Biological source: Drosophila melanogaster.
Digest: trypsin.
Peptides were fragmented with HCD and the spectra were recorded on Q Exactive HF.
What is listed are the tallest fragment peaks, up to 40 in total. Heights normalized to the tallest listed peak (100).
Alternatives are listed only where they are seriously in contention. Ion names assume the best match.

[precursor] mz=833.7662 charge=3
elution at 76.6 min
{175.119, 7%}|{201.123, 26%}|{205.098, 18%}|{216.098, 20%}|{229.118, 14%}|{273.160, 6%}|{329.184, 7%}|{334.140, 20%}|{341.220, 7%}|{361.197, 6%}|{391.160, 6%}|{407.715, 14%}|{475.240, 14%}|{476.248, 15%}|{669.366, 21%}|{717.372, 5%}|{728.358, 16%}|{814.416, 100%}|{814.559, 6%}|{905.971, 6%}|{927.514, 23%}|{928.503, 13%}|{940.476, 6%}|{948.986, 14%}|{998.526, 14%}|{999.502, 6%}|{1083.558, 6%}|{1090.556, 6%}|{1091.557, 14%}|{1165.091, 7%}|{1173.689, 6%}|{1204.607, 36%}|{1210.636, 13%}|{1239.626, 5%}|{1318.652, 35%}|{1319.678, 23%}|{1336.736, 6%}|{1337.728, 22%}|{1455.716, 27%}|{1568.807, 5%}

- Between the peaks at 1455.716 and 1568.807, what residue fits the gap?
  The match is leucine or isoleucine (L/I): gap 113.091, residue mass 113.084.

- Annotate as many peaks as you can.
  y1 +R 175.119; y2 +W 361.197; y3 +N 475.240; y5 +LE 717.372; y6 +P 814.416; y6(2+) 407.715; y7 +L 927.514; y8 +Y 1090.556; y10 +GG 1204.607; y11 +N 1318.652; y12 +H 1455.716; y12(2+) 728.358; y13 +L 1568.807; y16(2+) +SLQ 948.986; y17(2+) +V 998.526; y19(2+) +GE 1091.557; y20(2+) +F 1165.091; y16-NH3(2+) 940.476; int(SL) 201.123; int(FG) 205.098; int(EV) 229.118; int(SLQ) 329.184; int(FGE) 334.140

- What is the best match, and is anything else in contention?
  GIFGEVSLQLHNGGYLPLENWR - 99%

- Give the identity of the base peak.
  The peak at m/z 814.416 is y6: the last 6 residues (PLENWR), charge 1+.

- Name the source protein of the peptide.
  Beta galactosidase, isoform A (Gal, Q9VMJ5), residues 514 to 535.

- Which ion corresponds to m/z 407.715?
  The peak at m/z 407.715 is y6(2+): the last 6 residues (PLENWR), charge 2+.

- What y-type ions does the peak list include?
  y1, y2, y3, y5, y6, y7, y8, y10, y11, y12, y13, y16, y17, y19 and y20.